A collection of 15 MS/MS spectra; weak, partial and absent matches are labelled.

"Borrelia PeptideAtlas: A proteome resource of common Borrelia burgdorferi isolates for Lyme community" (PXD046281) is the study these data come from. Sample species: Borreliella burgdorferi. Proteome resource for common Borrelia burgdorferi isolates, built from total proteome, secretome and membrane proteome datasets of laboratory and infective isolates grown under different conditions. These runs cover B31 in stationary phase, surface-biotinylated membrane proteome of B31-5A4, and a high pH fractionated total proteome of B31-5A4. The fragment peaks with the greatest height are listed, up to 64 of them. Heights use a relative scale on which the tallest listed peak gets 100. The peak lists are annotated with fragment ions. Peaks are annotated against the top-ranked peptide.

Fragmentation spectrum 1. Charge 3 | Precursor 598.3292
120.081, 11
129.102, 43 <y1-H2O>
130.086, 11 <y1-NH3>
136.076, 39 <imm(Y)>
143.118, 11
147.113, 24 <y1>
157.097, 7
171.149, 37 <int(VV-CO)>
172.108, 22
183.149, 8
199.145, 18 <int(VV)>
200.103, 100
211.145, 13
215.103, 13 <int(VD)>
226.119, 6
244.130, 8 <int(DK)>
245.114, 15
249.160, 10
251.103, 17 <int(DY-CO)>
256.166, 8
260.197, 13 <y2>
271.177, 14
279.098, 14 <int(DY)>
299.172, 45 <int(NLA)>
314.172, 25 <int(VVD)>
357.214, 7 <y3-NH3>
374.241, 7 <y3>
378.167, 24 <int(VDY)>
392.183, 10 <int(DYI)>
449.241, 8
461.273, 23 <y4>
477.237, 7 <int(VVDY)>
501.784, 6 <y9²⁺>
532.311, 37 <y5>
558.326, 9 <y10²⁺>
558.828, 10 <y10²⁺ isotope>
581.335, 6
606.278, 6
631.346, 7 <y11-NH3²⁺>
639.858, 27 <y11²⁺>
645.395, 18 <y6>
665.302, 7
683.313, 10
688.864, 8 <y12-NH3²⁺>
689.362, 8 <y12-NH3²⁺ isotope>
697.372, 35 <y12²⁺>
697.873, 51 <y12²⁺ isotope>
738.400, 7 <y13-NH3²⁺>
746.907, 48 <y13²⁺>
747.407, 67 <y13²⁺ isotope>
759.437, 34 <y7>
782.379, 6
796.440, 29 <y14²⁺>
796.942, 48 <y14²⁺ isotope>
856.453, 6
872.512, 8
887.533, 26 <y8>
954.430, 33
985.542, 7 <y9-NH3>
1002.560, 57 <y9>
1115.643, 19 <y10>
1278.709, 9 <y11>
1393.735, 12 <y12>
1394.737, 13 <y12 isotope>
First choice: (ac)-GVVVDYIDKNLASNIK with an M+3 precursor
ID confidence: 99%
Competing matches: none found
Formula: C80H132N20O26
Share of listed intensity explained: 76%
Precursor neutral mass: 1791.966 Da (M+3 peak)
Residues whose order the peaks leave open: G1-V2

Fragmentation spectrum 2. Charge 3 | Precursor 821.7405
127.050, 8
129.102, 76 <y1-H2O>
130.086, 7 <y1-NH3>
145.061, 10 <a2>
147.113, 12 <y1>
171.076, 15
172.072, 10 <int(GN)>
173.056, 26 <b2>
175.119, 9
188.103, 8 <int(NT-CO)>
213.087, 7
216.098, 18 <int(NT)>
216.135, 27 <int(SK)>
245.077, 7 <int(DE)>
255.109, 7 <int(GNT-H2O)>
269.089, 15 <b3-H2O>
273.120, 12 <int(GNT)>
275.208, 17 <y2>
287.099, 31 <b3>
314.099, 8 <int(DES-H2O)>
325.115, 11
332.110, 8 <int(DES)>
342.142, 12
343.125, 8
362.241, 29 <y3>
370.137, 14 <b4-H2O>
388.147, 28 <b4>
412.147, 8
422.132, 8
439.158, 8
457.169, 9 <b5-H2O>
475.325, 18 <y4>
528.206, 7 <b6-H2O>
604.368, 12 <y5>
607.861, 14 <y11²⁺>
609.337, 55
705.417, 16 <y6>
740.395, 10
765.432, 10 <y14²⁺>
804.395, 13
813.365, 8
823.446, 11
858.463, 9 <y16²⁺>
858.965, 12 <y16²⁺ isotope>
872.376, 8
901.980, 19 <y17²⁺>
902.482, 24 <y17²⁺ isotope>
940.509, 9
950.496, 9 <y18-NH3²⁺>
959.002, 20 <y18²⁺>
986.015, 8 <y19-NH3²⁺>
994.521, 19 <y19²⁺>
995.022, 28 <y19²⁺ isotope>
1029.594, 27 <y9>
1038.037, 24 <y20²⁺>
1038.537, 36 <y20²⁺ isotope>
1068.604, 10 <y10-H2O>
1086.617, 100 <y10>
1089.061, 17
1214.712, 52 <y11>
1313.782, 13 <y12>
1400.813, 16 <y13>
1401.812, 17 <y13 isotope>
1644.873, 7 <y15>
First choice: DGNTSANSADESVKGPNLTEISKK with an M+1 precursor
ID confidence: 90%
Competing matches: none found
Formula: C100H168N30O42
Share of listed intensity explained: 80%
Precursor neutral mass: 2462.200 Da (M+1 peak)
Residues whose order the peaks leave open: D1-G2, P16-L18

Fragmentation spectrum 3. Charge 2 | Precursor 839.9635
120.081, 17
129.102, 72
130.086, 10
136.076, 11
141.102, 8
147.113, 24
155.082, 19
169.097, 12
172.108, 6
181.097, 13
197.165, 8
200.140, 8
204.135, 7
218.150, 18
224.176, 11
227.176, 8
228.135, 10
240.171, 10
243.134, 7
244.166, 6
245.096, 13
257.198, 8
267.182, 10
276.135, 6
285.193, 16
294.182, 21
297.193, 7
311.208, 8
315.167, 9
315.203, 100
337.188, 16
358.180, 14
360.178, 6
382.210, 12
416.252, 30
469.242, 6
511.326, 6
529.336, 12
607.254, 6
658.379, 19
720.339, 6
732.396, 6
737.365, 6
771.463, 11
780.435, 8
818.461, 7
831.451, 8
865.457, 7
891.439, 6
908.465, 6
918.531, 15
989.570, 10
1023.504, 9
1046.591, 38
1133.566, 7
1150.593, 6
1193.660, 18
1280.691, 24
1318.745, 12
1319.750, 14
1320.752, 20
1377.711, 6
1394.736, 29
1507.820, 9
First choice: none found
Precursor neutral mass: 1677.912 Da

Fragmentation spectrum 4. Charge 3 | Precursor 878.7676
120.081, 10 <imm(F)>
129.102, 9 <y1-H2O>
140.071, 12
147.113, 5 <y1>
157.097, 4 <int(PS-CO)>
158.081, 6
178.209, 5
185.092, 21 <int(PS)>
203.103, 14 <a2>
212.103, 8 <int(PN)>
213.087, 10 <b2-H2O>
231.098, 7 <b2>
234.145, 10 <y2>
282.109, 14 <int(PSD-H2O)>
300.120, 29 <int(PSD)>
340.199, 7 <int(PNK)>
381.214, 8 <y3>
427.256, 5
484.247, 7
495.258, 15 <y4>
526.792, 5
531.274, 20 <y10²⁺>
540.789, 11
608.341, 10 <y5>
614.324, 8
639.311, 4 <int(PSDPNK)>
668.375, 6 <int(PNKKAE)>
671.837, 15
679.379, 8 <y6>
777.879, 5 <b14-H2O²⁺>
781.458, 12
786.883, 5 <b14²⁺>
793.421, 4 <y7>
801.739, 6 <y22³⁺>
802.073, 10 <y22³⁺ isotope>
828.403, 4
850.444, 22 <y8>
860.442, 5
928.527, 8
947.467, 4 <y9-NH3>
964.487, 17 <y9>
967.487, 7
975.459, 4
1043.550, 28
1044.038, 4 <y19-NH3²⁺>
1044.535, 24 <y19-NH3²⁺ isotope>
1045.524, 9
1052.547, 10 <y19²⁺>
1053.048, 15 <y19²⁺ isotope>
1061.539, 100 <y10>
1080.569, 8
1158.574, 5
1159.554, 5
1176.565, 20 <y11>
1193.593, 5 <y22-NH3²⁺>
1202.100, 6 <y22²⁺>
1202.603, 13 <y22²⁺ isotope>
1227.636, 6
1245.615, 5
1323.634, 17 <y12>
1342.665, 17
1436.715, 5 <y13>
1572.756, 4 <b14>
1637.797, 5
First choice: ETPSDPNKKAEIFN(deam)PNGNALNFSK with an M+1 precursor
ID confidence: 98%
Competing matches: none found
Formula: C115H177N31O40
Share of listed intensity explained: 72%
Precursor neutral mass: 2633.281 Da (M+1 peak)
Residues whose order the peaks leave open: E1-T2, P3-D5, P6-E11

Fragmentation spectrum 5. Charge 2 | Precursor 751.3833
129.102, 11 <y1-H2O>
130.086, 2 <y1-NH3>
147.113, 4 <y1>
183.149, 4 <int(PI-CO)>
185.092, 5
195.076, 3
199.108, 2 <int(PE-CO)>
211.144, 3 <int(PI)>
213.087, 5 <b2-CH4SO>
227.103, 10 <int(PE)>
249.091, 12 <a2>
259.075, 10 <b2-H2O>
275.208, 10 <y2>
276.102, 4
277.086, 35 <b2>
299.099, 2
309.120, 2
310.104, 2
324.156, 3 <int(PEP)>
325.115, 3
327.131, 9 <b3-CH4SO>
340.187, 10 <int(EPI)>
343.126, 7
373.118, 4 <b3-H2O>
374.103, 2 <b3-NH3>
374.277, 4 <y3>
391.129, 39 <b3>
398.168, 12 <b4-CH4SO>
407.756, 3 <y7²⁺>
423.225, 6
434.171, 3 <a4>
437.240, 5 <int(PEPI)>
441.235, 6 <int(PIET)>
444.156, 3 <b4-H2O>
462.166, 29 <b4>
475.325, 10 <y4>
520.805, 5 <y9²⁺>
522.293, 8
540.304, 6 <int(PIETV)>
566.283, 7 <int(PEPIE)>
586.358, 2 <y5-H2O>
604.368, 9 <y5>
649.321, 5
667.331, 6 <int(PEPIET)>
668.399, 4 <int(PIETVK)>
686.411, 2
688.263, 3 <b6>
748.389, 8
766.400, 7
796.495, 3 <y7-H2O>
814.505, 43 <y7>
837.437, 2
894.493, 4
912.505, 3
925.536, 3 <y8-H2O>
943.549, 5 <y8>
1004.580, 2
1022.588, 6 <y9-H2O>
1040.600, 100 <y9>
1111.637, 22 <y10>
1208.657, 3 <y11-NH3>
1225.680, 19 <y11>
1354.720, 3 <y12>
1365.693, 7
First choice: M(ox)ENAPEPIETVKK
ID confidence: 99%
Competing matches: none found
Formula: C64H108N16O23S
Share of listed intensity explained: 86%
Precursor neutral mass: 1500.752 Da
Residues whose order the peaks leave open: P7-I8

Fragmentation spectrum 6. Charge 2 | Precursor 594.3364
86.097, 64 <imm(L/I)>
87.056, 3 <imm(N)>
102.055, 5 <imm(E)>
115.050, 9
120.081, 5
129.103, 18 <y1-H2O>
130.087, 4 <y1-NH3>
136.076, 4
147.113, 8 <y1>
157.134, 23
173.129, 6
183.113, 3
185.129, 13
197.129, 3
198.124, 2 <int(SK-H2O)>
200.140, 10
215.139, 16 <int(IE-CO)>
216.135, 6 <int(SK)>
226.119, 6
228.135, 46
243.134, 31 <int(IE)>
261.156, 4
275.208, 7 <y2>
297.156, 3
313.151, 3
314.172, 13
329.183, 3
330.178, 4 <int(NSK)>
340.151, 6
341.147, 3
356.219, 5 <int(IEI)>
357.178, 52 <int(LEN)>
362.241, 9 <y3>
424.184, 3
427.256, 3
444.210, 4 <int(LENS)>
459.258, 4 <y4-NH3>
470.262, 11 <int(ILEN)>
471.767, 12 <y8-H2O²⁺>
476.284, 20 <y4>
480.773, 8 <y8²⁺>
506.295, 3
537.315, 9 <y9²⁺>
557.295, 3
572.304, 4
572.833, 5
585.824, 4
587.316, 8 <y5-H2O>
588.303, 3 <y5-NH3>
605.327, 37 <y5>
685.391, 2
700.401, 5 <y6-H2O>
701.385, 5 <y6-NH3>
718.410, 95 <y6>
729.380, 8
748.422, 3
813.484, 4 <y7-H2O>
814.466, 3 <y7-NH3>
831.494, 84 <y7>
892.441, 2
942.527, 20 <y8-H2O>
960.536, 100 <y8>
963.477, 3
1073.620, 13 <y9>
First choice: (ac)-AIEILENSKK with an M+1 precursor
ID confidence: 99%
Competing matches: none found
Formula: C52H91N13O18
Share of listed intensity explained: 77%
Precursor neutral mass: 1186.658 Da (M+1 peak)
Residues whose order the peaks leave open: none

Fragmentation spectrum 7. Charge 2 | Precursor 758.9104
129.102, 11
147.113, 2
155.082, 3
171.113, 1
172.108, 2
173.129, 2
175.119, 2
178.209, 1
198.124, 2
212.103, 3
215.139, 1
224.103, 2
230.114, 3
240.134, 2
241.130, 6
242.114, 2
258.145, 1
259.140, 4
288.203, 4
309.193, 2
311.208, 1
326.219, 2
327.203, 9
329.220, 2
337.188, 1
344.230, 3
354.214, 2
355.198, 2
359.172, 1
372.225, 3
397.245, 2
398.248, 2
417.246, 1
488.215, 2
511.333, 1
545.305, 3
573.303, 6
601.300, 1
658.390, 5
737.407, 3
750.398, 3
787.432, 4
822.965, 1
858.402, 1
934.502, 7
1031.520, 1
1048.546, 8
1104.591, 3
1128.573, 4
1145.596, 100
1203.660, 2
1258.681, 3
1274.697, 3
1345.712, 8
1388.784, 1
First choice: no peptide assigned
Precursor neutral mass: 1515.806 Da

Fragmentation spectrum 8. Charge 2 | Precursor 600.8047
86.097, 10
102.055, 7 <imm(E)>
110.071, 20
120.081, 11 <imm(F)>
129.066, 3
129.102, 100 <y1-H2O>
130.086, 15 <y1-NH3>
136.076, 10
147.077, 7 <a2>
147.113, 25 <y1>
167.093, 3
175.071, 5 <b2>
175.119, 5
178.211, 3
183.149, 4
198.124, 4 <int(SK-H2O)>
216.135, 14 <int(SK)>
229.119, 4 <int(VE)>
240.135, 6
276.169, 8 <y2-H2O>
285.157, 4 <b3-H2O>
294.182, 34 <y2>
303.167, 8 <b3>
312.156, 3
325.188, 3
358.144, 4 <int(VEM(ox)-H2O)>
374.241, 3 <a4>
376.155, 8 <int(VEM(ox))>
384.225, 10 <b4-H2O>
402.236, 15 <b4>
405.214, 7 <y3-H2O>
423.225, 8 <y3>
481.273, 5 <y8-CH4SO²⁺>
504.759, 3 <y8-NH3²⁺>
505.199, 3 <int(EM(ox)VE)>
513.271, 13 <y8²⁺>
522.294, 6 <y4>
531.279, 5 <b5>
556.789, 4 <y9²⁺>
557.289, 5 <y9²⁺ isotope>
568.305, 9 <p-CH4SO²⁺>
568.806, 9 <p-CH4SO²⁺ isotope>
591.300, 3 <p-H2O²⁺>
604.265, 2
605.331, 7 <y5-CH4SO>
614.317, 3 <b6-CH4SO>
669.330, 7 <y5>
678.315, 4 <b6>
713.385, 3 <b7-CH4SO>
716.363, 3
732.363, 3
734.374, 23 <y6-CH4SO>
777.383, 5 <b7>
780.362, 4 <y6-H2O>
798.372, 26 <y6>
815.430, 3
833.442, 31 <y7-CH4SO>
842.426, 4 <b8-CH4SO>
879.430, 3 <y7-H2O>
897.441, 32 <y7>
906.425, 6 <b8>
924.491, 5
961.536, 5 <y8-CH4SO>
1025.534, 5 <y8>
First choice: SSKVEM(ox)VEFK with an M+1 precursor
ID confidence: 99%
Competing matches: none found
Formula: C52H86N12O18S
Share of listed intensity explained: 86%
Precursor neutral mass: 1199.595 Da (M+1 peak)
Residues whose order the peaks leave open: none

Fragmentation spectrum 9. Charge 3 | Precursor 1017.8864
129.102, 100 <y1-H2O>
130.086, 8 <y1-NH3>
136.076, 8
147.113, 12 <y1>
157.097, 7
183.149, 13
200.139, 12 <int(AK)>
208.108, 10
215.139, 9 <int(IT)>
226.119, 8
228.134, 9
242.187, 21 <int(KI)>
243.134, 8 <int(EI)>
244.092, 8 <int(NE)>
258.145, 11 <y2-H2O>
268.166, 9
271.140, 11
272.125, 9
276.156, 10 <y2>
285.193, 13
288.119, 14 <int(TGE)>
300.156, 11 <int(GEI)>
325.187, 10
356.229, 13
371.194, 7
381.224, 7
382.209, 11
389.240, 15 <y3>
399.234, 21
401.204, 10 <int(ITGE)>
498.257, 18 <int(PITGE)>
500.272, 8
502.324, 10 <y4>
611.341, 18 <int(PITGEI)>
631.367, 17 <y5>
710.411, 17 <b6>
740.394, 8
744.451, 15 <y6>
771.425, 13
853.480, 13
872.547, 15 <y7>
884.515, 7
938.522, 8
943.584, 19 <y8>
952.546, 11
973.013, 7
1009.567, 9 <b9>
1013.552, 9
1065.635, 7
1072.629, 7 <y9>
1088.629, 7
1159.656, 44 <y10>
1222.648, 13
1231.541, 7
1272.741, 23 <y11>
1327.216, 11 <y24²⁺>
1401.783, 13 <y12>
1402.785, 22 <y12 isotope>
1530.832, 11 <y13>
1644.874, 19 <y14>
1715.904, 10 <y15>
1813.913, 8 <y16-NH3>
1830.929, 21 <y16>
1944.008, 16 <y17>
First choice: (ac)-IKN(deam)PITGEIVLDANEEISEAKIELLEK
ID confidence: 99%
Competing matches: none found
Formula: C135H227N31O48
Share of listed intensity explained: 68%
Precursor neutral mass: 3050.637 Da
Residues whose order the peaks leave open: I1-N3, P4-T6, G7-I9

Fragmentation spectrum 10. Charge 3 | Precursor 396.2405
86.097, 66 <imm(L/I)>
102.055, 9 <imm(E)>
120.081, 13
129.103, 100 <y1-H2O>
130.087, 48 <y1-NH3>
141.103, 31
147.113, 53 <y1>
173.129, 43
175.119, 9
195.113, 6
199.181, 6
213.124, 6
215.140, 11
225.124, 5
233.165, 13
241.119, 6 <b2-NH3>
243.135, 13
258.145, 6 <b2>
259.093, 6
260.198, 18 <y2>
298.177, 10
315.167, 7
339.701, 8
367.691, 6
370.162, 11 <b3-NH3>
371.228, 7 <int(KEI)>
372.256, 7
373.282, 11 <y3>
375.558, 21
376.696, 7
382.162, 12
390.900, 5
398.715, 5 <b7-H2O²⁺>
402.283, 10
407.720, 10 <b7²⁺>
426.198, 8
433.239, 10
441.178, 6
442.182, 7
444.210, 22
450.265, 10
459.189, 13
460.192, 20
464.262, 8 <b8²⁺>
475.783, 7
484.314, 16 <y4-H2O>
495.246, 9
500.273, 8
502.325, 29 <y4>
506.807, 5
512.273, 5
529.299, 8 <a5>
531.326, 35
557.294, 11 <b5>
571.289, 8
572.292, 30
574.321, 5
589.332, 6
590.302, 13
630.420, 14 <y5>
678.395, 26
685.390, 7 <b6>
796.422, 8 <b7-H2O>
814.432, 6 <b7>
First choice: (ac)-KSEVAKEILK
ID confidence: 99%
Competing matches: none found
Formula: C53H95N13O17
Share of listed intensity explained: 47%
Precursor neutral mass: 1185.700 Da
Residues whose order the peaks leave open: K1-S2, E3-A5

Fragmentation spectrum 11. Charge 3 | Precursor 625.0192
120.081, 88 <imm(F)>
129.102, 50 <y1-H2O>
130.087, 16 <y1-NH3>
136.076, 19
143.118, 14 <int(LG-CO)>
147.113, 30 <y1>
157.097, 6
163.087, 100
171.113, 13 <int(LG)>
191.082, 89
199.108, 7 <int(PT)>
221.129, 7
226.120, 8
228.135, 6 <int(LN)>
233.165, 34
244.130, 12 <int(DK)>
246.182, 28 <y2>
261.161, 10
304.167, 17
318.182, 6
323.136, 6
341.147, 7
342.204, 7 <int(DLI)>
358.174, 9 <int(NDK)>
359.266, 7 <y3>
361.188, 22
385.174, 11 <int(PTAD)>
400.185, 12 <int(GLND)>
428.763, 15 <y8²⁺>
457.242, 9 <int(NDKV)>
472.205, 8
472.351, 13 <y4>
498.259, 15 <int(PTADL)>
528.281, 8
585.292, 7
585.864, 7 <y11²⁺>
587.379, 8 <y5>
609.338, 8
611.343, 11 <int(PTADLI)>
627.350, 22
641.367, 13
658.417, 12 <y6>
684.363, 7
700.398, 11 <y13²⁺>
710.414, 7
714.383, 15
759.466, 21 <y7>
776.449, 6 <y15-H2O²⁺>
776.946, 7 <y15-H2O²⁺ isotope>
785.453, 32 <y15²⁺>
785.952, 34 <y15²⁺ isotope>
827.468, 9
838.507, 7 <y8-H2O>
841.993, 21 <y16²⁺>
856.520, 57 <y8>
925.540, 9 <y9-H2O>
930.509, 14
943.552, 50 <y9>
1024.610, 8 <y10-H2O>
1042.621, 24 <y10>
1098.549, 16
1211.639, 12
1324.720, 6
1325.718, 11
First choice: (ac)-FLGLNDKVSPTADLIVK with an M+1 precursor
ID confidence: 98%
Competing matches: none found
Formula: C86H142N20O26
Share of listed intensity explained: 58%
Precursor neutral mass: 1872.036 Da (M+1 peak)
Residues whose order the peaks leave open: G3-L4, N5-D6

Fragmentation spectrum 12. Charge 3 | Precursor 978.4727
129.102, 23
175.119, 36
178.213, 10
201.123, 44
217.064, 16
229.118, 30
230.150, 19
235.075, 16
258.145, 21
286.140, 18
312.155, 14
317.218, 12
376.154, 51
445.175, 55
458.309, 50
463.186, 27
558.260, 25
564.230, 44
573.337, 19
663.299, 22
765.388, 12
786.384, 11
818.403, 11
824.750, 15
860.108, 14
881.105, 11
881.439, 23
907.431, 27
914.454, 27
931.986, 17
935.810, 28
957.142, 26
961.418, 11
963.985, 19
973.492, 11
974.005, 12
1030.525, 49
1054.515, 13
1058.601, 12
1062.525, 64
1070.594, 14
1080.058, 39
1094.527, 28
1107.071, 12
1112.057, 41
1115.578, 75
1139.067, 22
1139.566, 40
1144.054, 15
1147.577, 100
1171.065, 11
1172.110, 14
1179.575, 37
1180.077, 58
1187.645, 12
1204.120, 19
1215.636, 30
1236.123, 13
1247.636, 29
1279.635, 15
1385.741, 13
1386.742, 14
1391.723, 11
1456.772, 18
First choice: no confident match
Precursor neutral mass: 2932.396 Da

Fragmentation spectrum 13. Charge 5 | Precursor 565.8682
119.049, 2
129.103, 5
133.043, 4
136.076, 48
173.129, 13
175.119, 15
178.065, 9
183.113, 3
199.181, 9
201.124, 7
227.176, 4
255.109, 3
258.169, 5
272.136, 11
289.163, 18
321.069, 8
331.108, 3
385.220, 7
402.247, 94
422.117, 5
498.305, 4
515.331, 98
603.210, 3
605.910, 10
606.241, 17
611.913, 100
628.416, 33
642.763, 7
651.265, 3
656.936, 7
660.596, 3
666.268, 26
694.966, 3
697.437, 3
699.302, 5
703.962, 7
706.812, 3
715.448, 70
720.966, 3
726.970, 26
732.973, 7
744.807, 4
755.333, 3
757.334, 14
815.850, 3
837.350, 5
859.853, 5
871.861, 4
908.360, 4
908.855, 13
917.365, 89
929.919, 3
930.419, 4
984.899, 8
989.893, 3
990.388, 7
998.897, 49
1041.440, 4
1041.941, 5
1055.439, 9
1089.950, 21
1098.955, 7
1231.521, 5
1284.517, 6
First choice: unknown
Precursor neutral mass: 2824.305 Da

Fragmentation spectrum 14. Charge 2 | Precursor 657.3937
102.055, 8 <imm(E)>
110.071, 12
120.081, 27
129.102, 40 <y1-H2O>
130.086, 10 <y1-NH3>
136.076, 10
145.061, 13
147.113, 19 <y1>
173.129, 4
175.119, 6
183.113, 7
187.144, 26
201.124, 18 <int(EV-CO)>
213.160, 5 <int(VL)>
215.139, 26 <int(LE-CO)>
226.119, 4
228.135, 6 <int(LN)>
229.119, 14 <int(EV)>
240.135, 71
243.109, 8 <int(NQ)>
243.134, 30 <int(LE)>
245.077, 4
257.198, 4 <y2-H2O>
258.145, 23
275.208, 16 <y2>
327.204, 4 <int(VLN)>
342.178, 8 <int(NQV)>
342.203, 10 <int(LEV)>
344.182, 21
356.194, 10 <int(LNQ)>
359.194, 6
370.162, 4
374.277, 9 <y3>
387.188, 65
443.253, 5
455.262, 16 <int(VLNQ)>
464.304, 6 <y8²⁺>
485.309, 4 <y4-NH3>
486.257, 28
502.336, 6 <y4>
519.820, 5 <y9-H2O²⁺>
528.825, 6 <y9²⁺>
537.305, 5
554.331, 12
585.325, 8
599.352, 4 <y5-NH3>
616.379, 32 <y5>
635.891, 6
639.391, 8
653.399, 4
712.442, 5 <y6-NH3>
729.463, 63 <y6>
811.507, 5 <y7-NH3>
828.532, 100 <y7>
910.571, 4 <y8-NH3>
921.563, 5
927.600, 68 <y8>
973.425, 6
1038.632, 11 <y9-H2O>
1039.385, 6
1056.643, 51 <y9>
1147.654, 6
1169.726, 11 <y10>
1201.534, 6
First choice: (ac)-TLEVVLNQVKK with an M+1 precursor
ID confidence: 90%
Competing matches: none found
Formula: C59H105N15O18
Share of listed intensity explained: 61%
Precursor neutral mass: 1312.773 Da (M+1 peak)
Residues whose order the peaks leave open: none

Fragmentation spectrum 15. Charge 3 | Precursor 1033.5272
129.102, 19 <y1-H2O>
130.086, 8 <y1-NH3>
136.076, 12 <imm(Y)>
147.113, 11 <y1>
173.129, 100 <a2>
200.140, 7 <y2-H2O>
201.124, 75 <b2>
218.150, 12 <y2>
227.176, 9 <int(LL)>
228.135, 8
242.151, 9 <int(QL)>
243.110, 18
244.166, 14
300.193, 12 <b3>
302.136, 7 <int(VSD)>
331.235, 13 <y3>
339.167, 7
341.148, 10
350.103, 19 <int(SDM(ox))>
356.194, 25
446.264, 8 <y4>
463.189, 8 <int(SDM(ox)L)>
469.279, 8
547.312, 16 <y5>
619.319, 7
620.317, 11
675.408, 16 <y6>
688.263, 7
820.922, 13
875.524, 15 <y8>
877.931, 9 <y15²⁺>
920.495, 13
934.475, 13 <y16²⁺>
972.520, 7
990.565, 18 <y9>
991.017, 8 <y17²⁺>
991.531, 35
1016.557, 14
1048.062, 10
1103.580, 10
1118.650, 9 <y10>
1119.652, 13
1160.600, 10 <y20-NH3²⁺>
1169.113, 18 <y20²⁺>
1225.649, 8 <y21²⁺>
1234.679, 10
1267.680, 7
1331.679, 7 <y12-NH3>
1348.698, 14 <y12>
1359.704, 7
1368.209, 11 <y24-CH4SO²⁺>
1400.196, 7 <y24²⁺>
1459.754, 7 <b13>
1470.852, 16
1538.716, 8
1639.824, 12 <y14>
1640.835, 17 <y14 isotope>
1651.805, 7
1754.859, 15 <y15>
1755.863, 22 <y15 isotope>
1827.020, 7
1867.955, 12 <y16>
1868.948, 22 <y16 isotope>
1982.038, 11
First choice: SIVSDM(ox)LN(deam)QLLLDYQDDKDSIKTDIAK
ID confidence: 65%
Competing matches: SIVSDM(ox)LNQLLLDYQDDKDSIKTDIAK with an M+1 precursor - 20%; SIVSDM(ox)LNQ(deam)LLLDYQDDKDSIKTDIAK - 5%
Precursor neutral mass: 3097.560 Da